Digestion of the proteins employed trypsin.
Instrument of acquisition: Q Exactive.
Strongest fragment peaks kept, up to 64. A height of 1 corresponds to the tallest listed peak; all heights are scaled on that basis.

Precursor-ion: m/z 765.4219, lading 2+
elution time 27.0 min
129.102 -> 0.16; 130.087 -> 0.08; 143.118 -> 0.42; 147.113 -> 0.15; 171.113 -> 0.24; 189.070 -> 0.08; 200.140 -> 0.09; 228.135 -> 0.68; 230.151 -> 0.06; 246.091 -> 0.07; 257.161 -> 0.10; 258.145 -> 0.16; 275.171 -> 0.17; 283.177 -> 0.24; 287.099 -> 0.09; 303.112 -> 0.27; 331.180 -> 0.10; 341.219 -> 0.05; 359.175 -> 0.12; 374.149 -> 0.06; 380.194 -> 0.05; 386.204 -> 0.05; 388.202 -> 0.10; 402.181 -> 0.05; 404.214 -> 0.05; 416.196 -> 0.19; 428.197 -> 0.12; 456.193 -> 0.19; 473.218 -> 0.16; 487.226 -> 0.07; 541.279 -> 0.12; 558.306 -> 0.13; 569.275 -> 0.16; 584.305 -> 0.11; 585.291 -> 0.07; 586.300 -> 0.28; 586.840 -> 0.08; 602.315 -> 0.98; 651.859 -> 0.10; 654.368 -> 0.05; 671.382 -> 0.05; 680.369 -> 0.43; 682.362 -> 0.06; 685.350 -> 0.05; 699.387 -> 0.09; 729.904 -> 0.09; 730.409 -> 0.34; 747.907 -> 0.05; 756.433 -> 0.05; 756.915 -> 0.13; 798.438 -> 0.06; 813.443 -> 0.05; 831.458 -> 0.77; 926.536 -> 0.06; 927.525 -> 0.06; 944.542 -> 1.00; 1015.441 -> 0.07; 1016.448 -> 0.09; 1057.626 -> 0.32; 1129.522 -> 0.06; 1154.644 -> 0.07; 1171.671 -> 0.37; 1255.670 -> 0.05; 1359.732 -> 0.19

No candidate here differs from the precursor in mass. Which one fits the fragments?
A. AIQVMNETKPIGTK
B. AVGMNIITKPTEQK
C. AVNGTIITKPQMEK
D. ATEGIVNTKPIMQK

B, namely AVGMNIITKPTEQK. Matched ions (b and y): 2 for A, 20 for B, 5 for C and 6 for D.

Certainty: 99%
What each peak is: y8 = 944.542; y5 = 602.315; y7 = 831.458; b3 = 228.135; y12^2 = 680.369; a2 = 143.118; y10 = 1171.671; y6 = 730.409; y9 = 1057.626; b6 = 586.300; internal-GMN = 303.112; b2 = 171.113; y12 = 1359.732; internal-GMNI = 416.196; b5-17 = 456.193; y2 = 275.171; y1-18 = 129.102; y2-17 = 258.145; b6-17 = 569.275; b5 = 473.218; y1 = 147.113; a6 = 558.306; p-17^2 = 756.915; b4 = 359.175; y5-18 = 584.305; y11^2 = 651.859; y2-18 = 257.161; a4 = 331.180; y13^2 = 729.904; b7 = 699.387; a3 = 200.140; y1-17 = 130.087; internal-GM = 189.070; y5-17 = 585.291; internal-MN = 246.091; y10-17 = 1154.644; y8-18 isotope = 927.525; y8-18 = 926.536; b7-17 = 682.362; internal-TK = 230.151; b12 = 1255.670; y3-18 = 386.204; y3 = 404.214; a7 = 671.382; internal-NII = 341.219; internal-VGMN = 402.181; y7-18 = 813.443